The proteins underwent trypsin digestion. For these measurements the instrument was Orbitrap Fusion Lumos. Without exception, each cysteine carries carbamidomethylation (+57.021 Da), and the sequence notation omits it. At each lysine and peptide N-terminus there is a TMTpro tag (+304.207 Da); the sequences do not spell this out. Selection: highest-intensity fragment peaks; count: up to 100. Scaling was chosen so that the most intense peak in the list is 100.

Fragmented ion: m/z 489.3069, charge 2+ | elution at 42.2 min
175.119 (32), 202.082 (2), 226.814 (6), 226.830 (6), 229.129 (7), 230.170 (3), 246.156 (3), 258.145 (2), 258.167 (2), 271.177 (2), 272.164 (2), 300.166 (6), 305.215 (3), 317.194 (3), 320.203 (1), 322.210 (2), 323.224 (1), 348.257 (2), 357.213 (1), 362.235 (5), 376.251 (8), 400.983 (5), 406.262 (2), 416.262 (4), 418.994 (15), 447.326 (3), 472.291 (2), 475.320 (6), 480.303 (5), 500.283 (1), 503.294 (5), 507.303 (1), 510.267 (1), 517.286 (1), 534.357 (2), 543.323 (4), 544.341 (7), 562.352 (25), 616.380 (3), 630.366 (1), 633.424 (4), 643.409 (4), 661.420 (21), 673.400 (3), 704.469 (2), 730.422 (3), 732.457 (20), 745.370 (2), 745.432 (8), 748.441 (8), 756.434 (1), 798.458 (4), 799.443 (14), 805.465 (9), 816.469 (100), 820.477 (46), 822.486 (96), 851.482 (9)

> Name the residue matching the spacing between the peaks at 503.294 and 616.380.
Spacing 113.086 -> leucine or isoleucine (L/I), residue mass 113.084.

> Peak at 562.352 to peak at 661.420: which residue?
Difference 99.068, in line with valine (V) (residue mass 99.068).

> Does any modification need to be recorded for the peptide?
None.

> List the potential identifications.
GLSVAAR (confident, 99%)

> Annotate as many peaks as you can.
175.12,y1
229.13,y2-NH3
246.16,y2
258.15,SVA internal
300.17,y3-NH3
305.22,intact tag
317.19,y3
362.24,b1
416.26,y4
447.33,a2
475.32,b2
480.30,precursor-H2O^2+
503.29,y5
534.36,a3
544.34,b3-H2O
562.35,b3
616.38,y6
633.42,a4
643.41,b4-H2O
661.42,b4
732.46,b5